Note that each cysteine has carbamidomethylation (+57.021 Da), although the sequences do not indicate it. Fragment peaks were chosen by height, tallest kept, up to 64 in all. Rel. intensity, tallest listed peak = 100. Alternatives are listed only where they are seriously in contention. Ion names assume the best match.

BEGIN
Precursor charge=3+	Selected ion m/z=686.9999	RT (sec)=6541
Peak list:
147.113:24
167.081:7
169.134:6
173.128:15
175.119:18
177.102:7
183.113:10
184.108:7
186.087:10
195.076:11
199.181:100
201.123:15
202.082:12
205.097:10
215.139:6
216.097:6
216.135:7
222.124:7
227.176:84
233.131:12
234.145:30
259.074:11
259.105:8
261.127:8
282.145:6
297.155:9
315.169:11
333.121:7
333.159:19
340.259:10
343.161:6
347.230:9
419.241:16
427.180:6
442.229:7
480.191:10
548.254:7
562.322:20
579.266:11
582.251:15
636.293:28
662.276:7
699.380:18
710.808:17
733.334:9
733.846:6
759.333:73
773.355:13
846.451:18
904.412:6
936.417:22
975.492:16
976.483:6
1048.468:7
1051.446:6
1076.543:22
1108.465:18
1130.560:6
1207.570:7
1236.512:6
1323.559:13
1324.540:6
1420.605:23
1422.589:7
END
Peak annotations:
mz,ion
175.119,y1 +R
419.241,y3 +PF
579.266,y4 +C
636.293,y5 +G
773.355,y6 +H
936.417,y7 +Y
1051.446,y8 +D
1108.465,y9 +G
1236.512,y10 +Q
1323.559,y11 +S
662.276,y11²⁺
1420.605,y12 +P
710.808,y12²⁺
759.333,y13²⁺ +P
227.176,b2 +II
340.259,b3 +L
199.181,a2
173.128,LS-CO internal
183.113,LS-H2O internal
186.087,QG internal
201.123,LS internal
202.082,SN internal
216.097,SQ internal
282.145,PPS internal
297.155,LSN-H2O internal
315.169,LSN internal
582.251,PPSQGD internal
Match: IILSNPPSQGDYHGCPFR as its M+1 isotope (likely, 80%); or IILSN[Deamidated]PPSQGDYHGCPFR (unlikely, 10%)
Source protein: DNA primase large subunit (PRIM2, P49643)

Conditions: Organism: Homo sapiens. Sample conditions: material: cell line; strain: JHOS4. Proteins were proteolysed with trypsin. Fragmentation | HCD.